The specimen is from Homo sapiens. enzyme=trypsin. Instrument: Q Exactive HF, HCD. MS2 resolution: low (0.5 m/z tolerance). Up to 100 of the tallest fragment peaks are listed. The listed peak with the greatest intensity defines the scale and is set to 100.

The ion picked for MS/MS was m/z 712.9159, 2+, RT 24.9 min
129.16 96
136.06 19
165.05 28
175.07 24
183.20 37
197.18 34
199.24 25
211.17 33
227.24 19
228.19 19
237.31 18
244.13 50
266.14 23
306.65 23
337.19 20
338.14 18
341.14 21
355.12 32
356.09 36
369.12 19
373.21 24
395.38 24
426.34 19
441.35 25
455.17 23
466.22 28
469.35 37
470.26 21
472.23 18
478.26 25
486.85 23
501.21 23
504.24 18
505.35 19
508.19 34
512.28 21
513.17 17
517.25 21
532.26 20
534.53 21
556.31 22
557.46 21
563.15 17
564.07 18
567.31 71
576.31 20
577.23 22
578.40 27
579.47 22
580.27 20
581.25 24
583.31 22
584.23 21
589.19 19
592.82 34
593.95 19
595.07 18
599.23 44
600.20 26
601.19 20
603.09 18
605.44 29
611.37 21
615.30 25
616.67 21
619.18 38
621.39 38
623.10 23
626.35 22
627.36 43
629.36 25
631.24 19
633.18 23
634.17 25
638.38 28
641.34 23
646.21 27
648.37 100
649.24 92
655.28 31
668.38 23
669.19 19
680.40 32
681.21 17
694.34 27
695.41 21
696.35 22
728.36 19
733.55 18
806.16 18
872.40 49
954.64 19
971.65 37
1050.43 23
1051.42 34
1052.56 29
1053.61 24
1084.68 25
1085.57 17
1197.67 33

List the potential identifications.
{"KVLIVYAHQEPK": "99%"}

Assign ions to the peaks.
129.16 y1-H2O | 244.13 y2 | 872.40 y7 | 599.23 y10++ | 971.65 y8 | 1197.67 y10 | 211.17 b2-NH3 | 355.12 y6++ | 638.38 y5 | 1084.68 y9 | 373.21 y3 | 501.21 y4 | 341.14 b3 | 228.19 b2 | 136.06 immonium Y | 426.34 a4 | 1085.57 y9 isotope

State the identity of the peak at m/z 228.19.
Peak m/z 228.19 -> b2: the first 2 residues (KV), charge 1+.

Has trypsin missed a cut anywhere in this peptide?
1, on the C-terminal side of K1.

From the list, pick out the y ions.
y2, y3, y4, y5, y6, y7, y8, y9 and y10.

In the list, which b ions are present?
b2 and b3.